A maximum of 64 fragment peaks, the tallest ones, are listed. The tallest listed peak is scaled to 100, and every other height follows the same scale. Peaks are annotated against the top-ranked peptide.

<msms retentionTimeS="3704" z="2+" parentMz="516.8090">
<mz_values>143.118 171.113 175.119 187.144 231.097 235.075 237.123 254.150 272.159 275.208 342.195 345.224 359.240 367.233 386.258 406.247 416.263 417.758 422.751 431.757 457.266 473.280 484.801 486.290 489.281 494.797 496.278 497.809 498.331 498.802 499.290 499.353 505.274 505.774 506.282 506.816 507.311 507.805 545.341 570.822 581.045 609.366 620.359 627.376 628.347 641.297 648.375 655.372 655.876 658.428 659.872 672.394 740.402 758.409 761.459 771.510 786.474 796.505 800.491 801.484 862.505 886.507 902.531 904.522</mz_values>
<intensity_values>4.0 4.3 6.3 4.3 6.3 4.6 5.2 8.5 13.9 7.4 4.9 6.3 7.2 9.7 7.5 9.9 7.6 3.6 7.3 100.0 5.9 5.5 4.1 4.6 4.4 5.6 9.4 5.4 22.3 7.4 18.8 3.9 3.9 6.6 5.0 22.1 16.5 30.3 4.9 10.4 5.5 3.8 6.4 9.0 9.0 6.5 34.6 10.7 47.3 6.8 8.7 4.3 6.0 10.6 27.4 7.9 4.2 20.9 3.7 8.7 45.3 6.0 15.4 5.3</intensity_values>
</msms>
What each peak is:
  275.208 y2 +KK
  406.247 y3 +M
  648.375 y5 +EI
  761.459 y6 +L
  862.505 y7 +T
  431.757 y7²⁺
  171.113 b2 +GI
  272.159 b3 +T
  627.376 b6 +LEI
  758.409 b7 +M
  886.507 b8 +K
  422.751 y7-H2O²⁺
  254.150 b3-H2O
  367.233 b4-H2O
  496.278 b5-H2O
  609.366 b6-H2O
  740.402 b7-H2O
  143.118 a2
  507.805 precursor-H2O²⁺
  457.266 int. ITLE
Shortlist:
  GITLEIMKK (confidence 99%)
Mods: none; Share of listed intensity explained: 48%; Cleavages seen: 6 of 8; Observed mass: 1031.603 Da; Stretches of unproven order: G1-I2, E5-I6

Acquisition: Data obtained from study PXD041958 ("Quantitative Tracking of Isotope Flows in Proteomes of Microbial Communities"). Recorded for this sample: organism: acid mine drainage microbial community; material: biofilm; time: time point 0; setting: laboratory bioreactor, 40 °C, aerobic. The proteins had been digested by trypsin. Setup: LTQ Orbitrap Velos, CID.